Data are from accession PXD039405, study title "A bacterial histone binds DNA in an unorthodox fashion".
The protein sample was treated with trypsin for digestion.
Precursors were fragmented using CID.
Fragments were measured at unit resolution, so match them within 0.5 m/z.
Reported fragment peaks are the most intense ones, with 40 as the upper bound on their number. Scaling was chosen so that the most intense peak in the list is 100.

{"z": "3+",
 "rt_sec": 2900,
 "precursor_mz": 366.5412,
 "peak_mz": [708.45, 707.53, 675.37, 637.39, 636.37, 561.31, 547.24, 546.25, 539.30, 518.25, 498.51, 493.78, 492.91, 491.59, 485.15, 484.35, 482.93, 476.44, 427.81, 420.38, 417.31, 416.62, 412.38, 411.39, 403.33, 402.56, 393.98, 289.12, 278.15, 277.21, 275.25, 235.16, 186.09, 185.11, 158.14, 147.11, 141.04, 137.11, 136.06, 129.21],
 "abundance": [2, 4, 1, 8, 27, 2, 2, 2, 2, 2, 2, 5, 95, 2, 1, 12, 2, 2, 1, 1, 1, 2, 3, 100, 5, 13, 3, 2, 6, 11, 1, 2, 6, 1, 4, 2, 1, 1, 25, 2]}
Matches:
1) LYNAPHLAAK, probability 99%
Formula: C51H80N14O13; Precursor error: -1.1 ppm; Share of listed intensity explained: 74%; Backbone bonds with an ion: 4 of 9; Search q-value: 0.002; Taxon: Bdellovibrio bacteriovorus; Residues the ladder does not order: P5-K10
Marked peaks: immonium Y at 136.06 | b2 at 277.21 | y8^2 at 411.39 | y9^2 at 492.91 | y6 at 636.37 | y6 isotope at 637.39 | y7 at 707.53 | y7 isotope at 708.45